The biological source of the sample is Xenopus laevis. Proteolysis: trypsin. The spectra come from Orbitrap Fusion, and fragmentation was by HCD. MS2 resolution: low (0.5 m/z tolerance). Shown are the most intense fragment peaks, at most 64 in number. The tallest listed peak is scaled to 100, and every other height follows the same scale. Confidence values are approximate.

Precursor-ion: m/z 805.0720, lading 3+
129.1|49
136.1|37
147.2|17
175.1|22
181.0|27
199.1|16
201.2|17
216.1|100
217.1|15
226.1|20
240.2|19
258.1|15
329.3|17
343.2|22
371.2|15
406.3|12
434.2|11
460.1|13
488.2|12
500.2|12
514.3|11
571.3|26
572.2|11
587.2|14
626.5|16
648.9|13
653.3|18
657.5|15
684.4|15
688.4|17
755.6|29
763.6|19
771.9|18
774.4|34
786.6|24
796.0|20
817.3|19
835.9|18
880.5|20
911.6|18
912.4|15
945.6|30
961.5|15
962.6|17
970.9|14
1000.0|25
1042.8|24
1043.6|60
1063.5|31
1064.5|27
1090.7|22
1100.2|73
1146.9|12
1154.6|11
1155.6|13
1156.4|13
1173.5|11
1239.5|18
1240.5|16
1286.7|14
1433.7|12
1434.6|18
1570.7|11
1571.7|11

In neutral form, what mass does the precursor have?
The expression (m/z − 1.00728) × 3 evaluates to 2412.194 Da.

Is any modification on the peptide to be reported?
No, none to report.

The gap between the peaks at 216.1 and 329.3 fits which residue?
A gap of 113.2 fits leucine or isoleucine (L/I), residue mass 113.1.

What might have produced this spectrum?
SQLSSLQVHFLEVQETSEHSK
How sure: secure, 99%

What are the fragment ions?
* 129.1 = y1-H2O
* 147.2 = y1
* 199.1 = b2-NH3
* 216.1 = b2
* 329.3 = b3
* 371.2 = y3
* 500.2 = y4
* 587.2 = y5
* 688.4 = y6
* 817.3 = y7
* 945.6 = y8
* 962.6 = b9-H2O
* 1090.7 = b19²⁺ or y19-H2O²⁺
* 1154.6 = y20-H2O²⁺
* 1173.5 = y10
* 1286.7 = y11
* 1433.7 = y12
* 1570.7 = y13
* 1571.7 = y13 13C

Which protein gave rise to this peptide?
peptidylprolyl isomerase (fkbp15.L, A0A8J0THH7), residues 685 to 705.

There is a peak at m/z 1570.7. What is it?
The ion y13 gives the peak at m/z 1570.7; it corresponds to the last 13 residues (HFLEVQETSEHSK), charge 1+.

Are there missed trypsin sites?
No, none.

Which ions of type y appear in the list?
y1, y3, y4, y5, y6, y7, y8, y10, y11, y12 and y13.